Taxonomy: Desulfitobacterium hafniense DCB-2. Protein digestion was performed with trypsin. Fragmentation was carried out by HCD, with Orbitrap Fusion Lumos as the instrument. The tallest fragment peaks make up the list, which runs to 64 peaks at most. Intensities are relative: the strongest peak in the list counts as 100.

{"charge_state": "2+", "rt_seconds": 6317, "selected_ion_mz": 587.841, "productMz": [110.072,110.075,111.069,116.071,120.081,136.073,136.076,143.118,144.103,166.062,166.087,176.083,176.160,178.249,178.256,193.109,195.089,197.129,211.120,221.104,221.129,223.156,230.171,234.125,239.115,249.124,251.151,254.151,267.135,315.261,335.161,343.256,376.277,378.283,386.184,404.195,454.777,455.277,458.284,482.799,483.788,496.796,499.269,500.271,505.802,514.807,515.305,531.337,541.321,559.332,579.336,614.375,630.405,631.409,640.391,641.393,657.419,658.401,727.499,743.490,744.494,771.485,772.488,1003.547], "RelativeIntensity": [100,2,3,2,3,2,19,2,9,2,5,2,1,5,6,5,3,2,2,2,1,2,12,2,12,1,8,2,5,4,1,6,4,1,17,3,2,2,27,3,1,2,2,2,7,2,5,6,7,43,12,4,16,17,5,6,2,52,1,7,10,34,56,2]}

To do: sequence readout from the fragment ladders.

The precursor has m/z 587.841 and charge 2+, which gives a neutral mass of 1173.667 Da.

Beginning at water plus a proton (19.018), read the y ions from the C-terminus:
y1 166.087: +147.069 = F
y2 267.135: +101.048 = T
y3 404.195: +137.060 = H
Gap from the last y ion to MH+: 770.48 = a gap (residues unknown)

b ladder, starting at 1.007 for a proton, read from the N-terminus:
b1 343.256: +342.249 = L/I with the terminal +229.16
b2 458.284: +115.028 = D
b3 559.332: +101.048 = T
b4 658.401: +99.069 = V
b5 771.485: +113.084 = L/I
Going from the last b ion to the whole peptide (MH+ minus water): 385.18 = a gap (residues unknown)

Match: (+229.16)-LDTVLHTF, calculated mass 1173.660 Da. The ladders do not distinguish L from I.

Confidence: very strong
Assigned peaks:
- imm. H, 110.072
- b4, 658.401
- b3, 559.332
- b5, 771.485
- b2, 458.284
- y3-H2O, 386.184
- a4, 630.405
- whole tag, 230.171
- int. HT, 239.115
- int. LH, 251.151
- a5, 743.490
- b3-H2O, 541.321
- b1, 343.256
- a3, 531.337
- y1, 166.087
- b4-H2O, 640.391
- y2, 267.135
- a1, 315.261
- imm. F, 120.081
- y3, 404.195
- int. HT-CO, 211.120
- b6^2 13C, 455.277
- int. HT-H2O, 221.104
- b6^2, 454.777
- int. LH-CO, 223.156
- y4-H2O, 499.269
- y2-H2O, 249.124